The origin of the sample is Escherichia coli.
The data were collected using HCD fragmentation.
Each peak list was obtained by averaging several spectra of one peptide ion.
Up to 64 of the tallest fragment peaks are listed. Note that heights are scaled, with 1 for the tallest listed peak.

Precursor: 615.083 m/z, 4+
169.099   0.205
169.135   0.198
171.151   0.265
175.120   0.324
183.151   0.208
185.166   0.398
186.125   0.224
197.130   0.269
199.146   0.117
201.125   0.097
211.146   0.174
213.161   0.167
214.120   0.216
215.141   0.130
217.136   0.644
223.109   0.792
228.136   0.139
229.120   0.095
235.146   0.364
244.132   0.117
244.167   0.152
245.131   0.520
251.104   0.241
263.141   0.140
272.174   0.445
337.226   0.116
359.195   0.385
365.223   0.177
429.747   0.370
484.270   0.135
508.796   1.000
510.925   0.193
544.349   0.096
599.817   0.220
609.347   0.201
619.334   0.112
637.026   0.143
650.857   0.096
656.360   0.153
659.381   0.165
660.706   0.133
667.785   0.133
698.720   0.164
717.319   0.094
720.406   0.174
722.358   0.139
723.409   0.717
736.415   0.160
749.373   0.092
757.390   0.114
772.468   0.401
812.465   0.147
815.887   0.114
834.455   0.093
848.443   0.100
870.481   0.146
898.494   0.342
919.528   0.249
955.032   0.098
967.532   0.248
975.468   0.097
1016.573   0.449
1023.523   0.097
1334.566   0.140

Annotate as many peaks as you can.
y(1) = 175.12, y(7)²⁺ = 429.75, y(10)²⁺ = 599.82, y(11)²⁺ = 656.36, y(12)²⁺ = 720.41, y(14)²⁺ = 812.47, y(16)²⁺ = 898.49, y(17)²⁺ = 955.03, y(17)³⁺ = 637.03, y(18)³⁺ = 660.71, y(19)³⁺ = 698.72, y(20)³⁺ = 736.42, b(2) = 251.10, a(2) = 223.11

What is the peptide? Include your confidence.
SYLNALGDALKIPQDVREGIER
ID confidence: 0.99
Not ruled out: n/a

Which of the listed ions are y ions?
y1, y7, y10, y11, y12, y14, y16, y17, y18, y19 and y20.

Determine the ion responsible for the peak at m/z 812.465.
At m/z 812.465: y(14)²⁺, corresponding to the last 14 residues (ALKIPQDVREGIER), charge 2+.